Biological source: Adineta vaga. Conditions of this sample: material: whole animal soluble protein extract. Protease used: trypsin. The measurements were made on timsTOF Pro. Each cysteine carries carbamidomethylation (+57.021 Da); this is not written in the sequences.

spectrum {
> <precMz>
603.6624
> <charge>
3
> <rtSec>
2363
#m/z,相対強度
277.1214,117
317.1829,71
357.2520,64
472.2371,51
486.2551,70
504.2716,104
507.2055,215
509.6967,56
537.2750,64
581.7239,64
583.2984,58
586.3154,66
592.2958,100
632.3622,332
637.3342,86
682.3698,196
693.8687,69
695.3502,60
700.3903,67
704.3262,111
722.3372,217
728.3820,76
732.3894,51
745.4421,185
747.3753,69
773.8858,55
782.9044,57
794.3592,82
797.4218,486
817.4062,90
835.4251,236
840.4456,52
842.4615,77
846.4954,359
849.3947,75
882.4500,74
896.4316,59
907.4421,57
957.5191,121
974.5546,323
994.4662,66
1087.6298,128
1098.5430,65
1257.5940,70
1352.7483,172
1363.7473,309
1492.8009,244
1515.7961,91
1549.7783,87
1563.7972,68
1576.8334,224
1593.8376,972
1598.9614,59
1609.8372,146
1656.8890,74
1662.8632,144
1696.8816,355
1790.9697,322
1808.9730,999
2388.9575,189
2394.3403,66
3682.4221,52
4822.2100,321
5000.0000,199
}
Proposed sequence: SKTEFEIQTLKEEVK
Reliability: 0.99
Error: +4.8 ppm
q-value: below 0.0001
Neutral mass: 1807.965 Da
Stretches of unproven order: S1-K2, F5-E6
Marked peaks:
277.1214 int. EF
317.1829 b3
486.2551 y4-H2O
504.2716 y4
632.3622 y5
682.3698 y11++
704.3262 b6-H2O
722.3372 b6
745.4421 y6
773.8858 b13-NH3++
797.4218 y13++
817.4062 b7-H2O
835.4251 b7
846.4954 y7
957.5191 y8-NH3
974.5546 y8
1087.6298 y9
1363.7473 y11
1492.8009 y12
1563.7972 b13
1576.8334 y13-NH3
1593.8376 y13
1662.8632 b14
1808.9730 parent